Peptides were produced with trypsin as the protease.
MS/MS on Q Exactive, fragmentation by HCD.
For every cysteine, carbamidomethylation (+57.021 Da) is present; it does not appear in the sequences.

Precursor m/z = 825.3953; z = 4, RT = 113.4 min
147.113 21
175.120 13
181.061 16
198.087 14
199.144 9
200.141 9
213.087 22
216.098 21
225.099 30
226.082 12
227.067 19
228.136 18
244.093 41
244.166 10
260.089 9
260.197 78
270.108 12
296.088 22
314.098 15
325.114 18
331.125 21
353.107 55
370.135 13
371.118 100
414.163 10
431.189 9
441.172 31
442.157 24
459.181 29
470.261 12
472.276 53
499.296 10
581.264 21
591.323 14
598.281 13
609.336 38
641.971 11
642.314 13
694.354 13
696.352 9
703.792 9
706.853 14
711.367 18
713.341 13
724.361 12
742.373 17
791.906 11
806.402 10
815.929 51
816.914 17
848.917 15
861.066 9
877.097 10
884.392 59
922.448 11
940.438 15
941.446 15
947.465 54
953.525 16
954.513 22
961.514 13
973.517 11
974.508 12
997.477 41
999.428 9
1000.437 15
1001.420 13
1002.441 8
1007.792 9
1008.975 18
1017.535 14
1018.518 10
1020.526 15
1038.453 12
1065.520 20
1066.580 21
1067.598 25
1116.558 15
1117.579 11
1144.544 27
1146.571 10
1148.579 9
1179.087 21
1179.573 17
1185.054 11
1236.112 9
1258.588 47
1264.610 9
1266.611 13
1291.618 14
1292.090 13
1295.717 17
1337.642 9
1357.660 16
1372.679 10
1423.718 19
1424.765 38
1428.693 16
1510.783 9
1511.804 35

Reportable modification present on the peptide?
No modification to report.

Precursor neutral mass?
Computed: 3297.552 Da. Method: (m/z − 1.00728) × 4.

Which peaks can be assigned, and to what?
147.113 y1 +K; 260.197 y2 +I; 472.276 y4 +PD; 609.336 y5 +H; 724.361 y6 +D; 884.392 y7 +C; 997.477 y8 +I; 1144.544 y9 +F; 1258.588 y10 +N; 1357.660 y11 +V; 1428.693 y12 +A; 940.438 y16(2+); 1008.975 y17(2+) +H; 1065.520 y18(2+) +I; 947.465 y25(3+); 244.093 b2 +QD; 331.125 b3 +S; 459.181 b5 +GA; 591.323 y5-18; 226.082 b2-18; 227.067 b2-17; 314.098 b3-17; 370.135 b4-18; 371.118 b4-17; 441.172 b5-18; 442.157 b5-17; 1038.453 b11-18; 1264.610 b13-18; 216.098 a2; 431.189 a5; 200.141 internal LN-28; 213.087 internal PD; 228.136 internal LN; 260.089 internal DSG; 270.108 internal PDG; 598.281 internal PDGTLN

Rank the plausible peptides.
QDSGAPDGTLNIIHGQHEAVNFICDHPDIK
Probability correct: 0.99
Other contenders: none close

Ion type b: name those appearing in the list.
b2, b3 and b5.